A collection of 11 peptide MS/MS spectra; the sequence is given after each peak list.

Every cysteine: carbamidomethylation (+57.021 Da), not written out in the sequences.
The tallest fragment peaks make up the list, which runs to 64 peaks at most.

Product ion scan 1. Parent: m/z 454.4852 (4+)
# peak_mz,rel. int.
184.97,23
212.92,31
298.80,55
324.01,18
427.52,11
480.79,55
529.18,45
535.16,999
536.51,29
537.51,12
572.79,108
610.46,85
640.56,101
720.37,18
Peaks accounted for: {"298.80": "y5^2", "640.56": "y11^2", "480.79": "y12^3", "535.16": "y13^3", "572.79": "y14^3", "212.92": "b2", "610.46": "b10^2", "184.97": "a2"}
ID: VLYCGICHTDIHQAK
Certainty: 0.90
Close rivals: none found
Mods: only the fixed ones | Precursor mass error: +28.2 ppm | Explained intensity: 92% | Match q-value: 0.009 | Order not fixed by the main ion series: G5-D10, I11-K15

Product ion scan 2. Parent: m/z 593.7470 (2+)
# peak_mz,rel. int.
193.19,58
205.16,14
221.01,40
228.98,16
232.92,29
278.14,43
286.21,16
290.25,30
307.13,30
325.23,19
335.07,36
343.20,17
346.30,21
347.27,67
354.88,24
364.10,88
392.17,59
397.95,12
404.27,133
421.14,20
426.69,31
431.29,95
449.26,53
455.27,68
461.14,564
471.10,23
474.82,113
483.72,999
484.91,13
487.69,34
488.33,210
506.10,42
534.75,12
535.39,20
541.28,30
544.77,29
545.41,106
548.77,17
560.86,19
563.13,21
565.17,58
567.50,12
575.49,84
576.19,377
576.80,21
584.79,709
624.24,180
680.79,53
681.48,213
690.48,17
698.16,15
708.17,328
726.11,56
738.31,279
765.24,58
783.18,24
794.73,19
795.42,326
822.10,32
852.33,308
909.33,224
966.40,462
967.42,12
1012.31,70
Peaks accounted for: {"290.25": "y2", "347.27": "y3", "404.27": "y4", "461.14": "y5", "624.24": "y6", "681.48": "y7", "738.31": "y8", "795.42": "y9", "852.33": "y10", "426.69": "y10^2", "909.33": "y11", "455.27": "y11^2", "966.40": "y12", "483.72": "y12^2", "221.01": "b2", "278.14": "b3", "335.07": "b4", "392.17": "b5", "449.26": "b6", "506.10": "b7", "563.13": "b8", "726.11": "b9", "783.18": "b10", "1012.31": "b13", "474.82": "y12-H2O^2", "431.29": "b6-H2O", "488.33": "b7-H2O", "708.17": "b9-H2O", "765.24": "b10-H2O", "193.19": "a2", "307.13": "a4", "364.10": "a5", "584.79": "p-H2O^2", "967.42": "y12 iso1"}
ID: GYGGGGGGYGGGDR
Certainty: 0.99
Close rivals: none found
Mods: none | Precursor mass error: -0.4 ppm | Explained intensity: 84% | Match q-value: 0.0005 | Protein match: Cold shock protein-1 (P0582D05.112, A0A0P0XBD5) | Order not fixed by the main ion series: G1-Y2

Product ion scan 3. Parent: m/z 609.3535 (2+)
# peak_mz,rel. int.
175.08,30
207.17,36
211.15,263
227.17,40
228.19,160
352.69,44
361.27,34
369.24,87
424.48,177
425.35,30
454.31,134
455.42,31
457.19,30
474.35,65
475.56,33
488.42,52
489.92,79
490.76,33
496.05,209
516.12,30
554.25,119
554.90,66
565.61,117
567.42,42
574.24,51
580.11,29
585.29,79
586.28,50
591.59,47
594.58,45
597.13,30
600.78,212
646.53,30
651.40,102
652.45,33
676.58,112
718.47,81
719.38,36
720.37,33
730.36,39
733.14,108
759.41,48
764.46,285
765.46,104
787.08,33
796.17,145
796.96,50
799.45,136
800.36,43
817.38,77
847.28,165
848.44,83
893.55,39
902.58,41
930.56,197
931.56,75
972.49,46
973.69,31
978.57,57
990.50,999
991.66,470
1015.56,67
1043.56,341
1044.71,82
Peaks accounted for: {"175.08": "y1", "488.42": "y4", "651.40": "y5", "764.46": "y6", "893.55": "y7", "990.50": "y8", "496.05": "y8^2", "228.19": "b2", "454.31": "b4", "567.42": "b5", "730.36": "b6", "817.38": "b7", "930.56": "b8", "1043.56": "b9", "972.49": "y8-H2O", "211.15": "b2-NH3", "799.45": "b7-H2O", "1015.56": "a9", "455.42": "b4 iso1", "652.45": "y5 iso1", "765.46": "y6 iso1", "931.56": "b8 iso1", "973.69": "y8-H2O iso1", "991.66": "y8 iso1", "1044.71": "b9 iso1"}
ID: ARPELYSILR
Certainty: 0.99
Close rivals: none found
Mods: none | Precursor mass error: -0.3 ppm | Explained intensity: 61% | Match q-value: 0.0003 | Order not fixed by the main ion series: A1-R2

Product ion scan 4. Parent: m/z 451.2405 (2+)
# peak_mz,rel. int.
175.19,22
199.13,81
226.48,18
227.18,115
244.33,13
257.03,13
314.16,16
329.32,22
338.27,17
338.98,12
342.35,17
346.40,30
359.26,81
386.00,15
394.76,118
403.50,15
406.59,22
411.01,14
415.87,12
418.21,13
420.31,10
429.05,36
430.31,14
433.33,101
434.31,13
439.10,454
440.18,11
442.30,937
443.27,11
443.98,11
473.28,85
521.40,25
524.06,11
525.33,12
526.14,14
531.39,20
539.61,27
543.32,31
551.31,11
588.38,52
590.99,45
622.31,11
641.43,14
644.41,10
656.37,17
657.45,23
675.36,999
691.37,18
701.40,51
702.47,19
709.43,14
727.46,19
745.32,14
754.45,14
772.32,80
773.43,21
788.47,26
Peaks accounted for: {"175.19": "y1", "359.26": "y3", "473.28": "y4", "588.38": "y5", "675.36": "y6", "788.47": "y7", "394.76": "y7^2", "227.18": "b2", "543.32": "b5", "657.45": "y6-H2O", "329.32": "y6-H2O^2", "199.13": "a2", "442.30": "p-H2O^2"}
ID: LLSDNPSR
Certainty: 0.99
Close rivals: none found
Mods: none | Precursor mass error: -0.1 ppm | Explained intensity: 66% | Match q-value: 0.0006 | Order not fixed by the main ion series: P6-S7

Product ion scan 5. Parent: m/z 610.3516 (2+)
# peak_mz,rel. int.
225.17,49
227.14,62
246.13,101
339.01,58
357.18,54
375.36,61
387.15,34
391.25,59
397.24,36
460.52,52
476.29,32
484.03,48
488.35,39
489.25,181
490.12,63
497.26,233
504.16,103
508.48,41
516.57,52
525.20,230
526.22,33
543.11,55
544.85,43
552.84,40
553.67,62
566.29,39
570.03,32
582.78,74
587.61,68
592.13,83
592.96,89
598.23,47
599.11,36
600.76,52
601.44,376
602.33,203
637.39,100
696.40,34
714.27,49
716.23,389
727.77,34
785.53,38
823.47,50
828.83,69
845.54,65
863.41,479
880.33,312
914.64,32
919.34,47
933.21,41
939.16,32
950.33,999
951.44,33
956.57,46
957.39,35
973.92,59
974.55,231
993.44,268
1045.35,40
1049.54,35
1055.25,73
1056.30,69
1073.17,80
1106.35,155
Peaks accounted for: {"246.13": "y2", "375.36": "y3", "489.25": "y4", "716.23": "y6", "863.41": "y7", "950.33": "y8", "1049.54": "y9", "525.20": "y9^2", "1106.35": "y10", "504.16": "b5", "974.55": "b9", "339.01": "b4-H2O", "714.27": "b7-NH3", "956.57": "b9-H2O", "601.44": "p-H2O^2", "490.12": "y4 iso1", "951.44": "y8 iso1"}
ID: LGVSFNLNEVK
Certainty: 0.99
Close rivals: none found
Mods: none | Precursor mass error: +22.8 ppm | Explained intensity: 53% | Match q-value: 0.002 | Protein match: Probable 4-hydroxy-tetrahydrodipicolinate reductase 1, chloroplastic (DAPB1, Q67W29) | Order not fixed by the main ion series: N6-L7, V10-K11

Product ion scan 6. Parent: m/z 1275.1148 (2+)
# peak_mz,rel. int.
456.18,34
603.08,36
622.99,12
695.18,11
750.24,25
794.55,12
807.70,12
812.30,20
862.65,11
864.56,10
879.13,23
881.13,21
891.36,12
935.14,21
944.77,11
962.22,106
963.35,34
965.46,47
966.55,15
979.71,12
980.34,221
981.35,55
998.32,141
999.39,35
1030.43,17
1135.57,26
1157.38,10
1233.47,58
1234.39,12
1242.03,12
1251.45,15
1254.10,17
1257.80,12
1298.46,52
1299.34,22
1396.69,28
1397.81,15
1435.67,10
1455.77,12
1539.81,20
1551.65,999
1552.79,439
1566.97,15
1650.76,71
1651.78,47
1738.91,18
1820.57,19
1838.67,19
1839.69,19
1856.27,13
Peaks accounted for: {"965.46": "y9", "1135.57": "y11", "1298.46": "y12", "1551.65": "y15", "1650.76": "y16", "812.30": "b7", "998.32": "b9", "881.13": "b8-H2O", "980.34": "b9-H2O", "1233.47": "b12-H2O", "1396.69": "b13-H2O", "966.55": "y9 iso1", "981.35": "b9-H2O iso1", "999.39": "b9 iso1", "1234.39": "b12-H2O iso1", "1299.34": "y12 iso1", "1397.81": "b13-H2O iso1", "1552.79": "y15 iso1", "1651.78": "y16 iso1"}
ID: TDAFFETSVPGVYAVGDVATFPMK
Certainty: 0.90
Close rivals: none found
Mods: none | Precursor mass error: -1.8 ppm | Explained intensity: 79% | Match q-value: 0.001 | Order not fixed by the main ion series: T1-T7, P10-V12, A14-V15, G16-K24

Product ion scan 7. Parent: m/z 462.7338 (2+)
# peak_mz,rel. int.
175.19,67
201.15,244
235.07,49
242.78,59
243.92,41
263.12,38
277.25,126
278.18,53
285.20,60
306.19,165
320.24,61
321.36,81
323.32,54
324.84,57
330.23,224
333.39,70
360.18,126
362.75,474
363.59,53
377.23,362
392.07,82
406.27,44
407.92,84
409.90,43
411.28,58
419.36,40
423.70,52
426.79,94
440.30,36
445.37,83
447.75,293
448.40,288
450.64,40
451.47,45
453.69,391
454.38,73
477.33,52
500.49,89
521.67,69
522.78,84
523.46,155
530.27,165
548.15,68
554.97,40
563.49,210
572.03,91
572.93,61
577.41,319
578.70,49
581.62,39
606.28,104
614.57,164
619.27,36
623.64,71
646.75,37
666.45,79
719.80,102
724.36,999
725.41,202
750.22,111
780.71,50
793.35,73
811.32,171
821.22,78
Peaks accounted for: {"175.19": "y1", "306.19": "y2", "377.23": "y3", "448.40": "y4", "577.41": "y5", "724.36": "y6", "362.75": "y6^2", "811.32": "y7", "201.15": "b2", "477.33": "b4", "548.15": "b5", "619.27": "b6", "750.22": "b7", "360.18": "y3-NH3", "793.35": "y7-H2O", "330.23": "b3-H2O", "530.27": "b5-H2O", "320.24": "a3", "453.69": "p-H2O^2", "725.41": "y6 iso1"}
ID: LSFEAAMR
Certainty: 0.99
Close rivals: none found
Mods: none | Precursor mass error: -0.5 ppm | Explained intensity: 58% | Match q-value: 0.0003 | Protein match: Aspartate carbamoyltransferase, chloroplastic (PYRB, Q9LD61) | Order not fixed by the main ion series: none

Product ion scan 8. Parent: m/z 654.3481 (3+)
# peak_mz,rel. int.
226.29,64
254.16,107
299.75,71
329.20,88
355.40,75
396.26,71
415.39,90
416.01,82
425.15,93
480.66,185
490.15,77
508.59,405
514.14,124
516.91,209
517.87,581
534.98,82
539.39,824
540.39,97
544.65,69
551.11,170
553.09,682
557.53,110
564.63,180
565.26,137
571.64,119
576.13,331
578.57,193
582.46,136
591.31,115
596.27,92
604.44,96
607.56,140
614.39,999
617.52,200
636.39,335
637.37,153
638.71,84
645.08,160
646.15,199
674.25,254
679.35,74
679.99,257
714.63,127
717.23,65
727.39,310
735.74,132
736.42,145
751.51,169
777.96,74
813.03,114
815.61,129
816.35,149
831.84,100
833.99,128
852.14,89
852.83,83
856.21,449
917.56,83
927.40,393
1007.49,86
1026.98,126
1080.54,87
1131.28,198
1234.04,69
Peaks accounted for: {"614.39": "y6", "727.39": "y7", "856.21": "y8", "927.40": "y9", "514.14": "y10^2", "564.63": "y11^2", "852.14": "y16^2", "534.98": "b4", "517.87": "b9^2", "553.09": "b10^2", "674.25": "b12^2", "596.27": "y6-H2O", "717.23": "b6-H2O", "816.35": "b7-H2O", "508.59": "b9-H2O^2"}
ID: EELYSLVTVAEIPAEGLK
Certainty: 0.99
Close rivals: none found
Mods: none | Precursor mass error: -9.2 ppm | Explained intensity: 41% | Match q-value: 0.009 | Protein match: 60S ribosomal protein L31 (OJ2056_H01.22-1, Q6ZGV5) | Order not fixed by the main ion series: L3-Y4, S5-V7, P13-K18

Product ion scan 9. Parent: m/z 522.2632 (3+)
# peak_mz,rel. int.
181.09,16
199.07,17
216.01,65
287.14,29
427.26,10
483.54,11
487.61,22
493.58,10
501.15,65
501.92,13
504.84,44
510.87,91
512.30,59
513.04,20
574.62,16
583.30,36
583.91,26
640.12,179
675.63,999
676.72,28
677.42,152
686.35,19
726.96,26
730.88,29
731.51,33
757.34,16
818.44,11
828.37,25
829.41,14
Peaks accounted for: {"686.35": "y6", "757.34": "y7", "828.37": "y8", "640.12": "y12^2", "675.63": "y13^2", "216.01": "b2", "287.14": "b3", "512.30": "b5-NH3", "501.15": "a5", "829.41": "y8 iso1"}
ID: SQALEAHAASFASFK
Certainty: 0.99
Close rivals: none found
Mods: none | Precursor mass error: -0.2 ppm | Explained intensity: 71% | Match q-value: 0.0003 | Order not fixed by the main ion series: S1-Q2, L4-H7, S10-K15

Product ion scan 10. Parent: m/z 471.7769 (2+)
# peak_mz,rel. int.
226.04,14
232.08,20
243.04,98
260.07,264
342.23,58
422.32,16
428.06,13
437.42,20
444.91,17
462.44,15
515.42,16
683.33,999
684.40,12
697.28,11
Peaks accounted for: {"683.33": "y7", "342.23": "y7^2", "260.07": "b2", "243.04": "b2-NH3", "232.08": "a2", "684.40": "y7 iso1"}
ID: VCPAGLAVR
Certainty: 0.90
Close rivals: none found
Mods: only the fixed ones | Precursor mass error: +29.2 ppm | Explained intensity: 92% | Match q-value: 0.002 | Protein match: Os06g0691200 protein (Os06g0691200, Q654Y4) | Order not fixed by the main ion series: V1-C2, P3-R9

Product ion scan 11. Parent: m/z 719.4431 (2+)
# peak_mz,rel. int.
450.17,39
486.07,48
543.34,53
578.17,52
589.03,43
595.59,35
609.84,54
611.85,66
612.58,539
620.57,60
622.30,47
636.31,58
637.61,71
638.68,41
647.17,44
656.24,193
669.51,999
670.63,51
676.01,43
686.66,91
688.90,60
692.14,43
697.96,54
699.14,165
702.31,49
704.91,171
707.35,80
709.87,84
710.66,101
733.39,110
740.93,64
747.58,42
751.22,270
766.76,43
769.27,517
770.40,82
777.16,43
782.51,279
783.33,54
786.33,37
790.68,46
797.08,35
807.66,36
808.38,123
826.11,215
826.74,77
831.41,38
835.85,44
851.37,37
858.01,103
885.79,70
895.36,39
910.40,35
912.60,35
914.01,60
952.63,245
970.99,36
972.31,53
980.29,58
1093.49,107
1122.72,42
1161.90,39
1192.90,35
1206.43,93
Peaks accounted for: {"612.58": "y6", "669.51": "y7", "782.51": "y8", "952.63": "y10", "1122.72": "y12", "543.34": "b6", "656.24": "b7", "769.27": "b8", "1093.49": "b12", "751.22": "b8-H2O", "808.38": "b9-H2O", "710.66": "p-H2O^2", "670.63": "y7 iso1", "770.40": "b8 iso1", "783.33": "y8 iso1"}
ID: TTLAVGIIGPGLIGR
Certainty: 0.99
Close rivals: none found
Mods: none | Precursor mass error: +0.1 ppm | Explained intensity: 55% | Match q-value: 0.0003 | Order not fixed by the main ion series: T1-L3, A4-V5, P10-L12, I13-R15

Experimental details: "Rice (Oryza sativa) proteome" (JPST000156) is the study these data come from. Derived from Oryza sativa. Shotgun proteogenomics of undifferentiated cultured rice cells to build a proteome database that maps peptides to the rice genome and finds novel gene features. Tryptic digests were analysed unfractionated or after strong cation exchange or isoelectric focusing fractionation. Proteins were cut into peptides with trypsin. Measured on LTQ Orbitrap. Fragments were measured at unit resolution, so match them within 0.5 m/z.